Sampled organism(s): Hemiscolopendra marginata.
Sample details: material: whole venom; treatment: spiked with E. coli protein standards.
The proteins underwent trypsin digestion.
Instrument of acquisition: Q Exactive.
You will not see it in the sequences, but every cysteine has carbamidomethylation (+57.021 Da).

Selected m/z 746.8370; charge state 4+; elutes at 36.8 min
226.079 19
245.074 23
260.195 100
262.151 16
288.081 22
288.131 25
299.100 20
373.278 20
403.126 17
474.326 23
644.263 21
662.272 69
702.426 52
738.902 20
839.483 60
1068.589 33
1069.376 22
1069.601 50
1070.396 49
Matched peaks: 260.20 -> y(2), 373.28 -> y(3), 474.33 -> y(4), 702.43 -> y(6), 839.48 -> y(7), 1068.59 -> y(9), 662.27 -> b(6)-H2O, 1070.40 -> b(9)-NH3, 245.07 -> DE internal, 288.08 -> DDG internal
Putative peptide: ESDGKYYDEWENDDGITQHDITLLK [90%]
Theoretical neutral mass: 2983.3359 Da
Mass error: -5.7 ppm
Intensity explained: 68%
Measured neutral mass: 2983.319 Da
Order not shown by the fragments: E1-I16, T17-Q18, D20-I21, L24-K25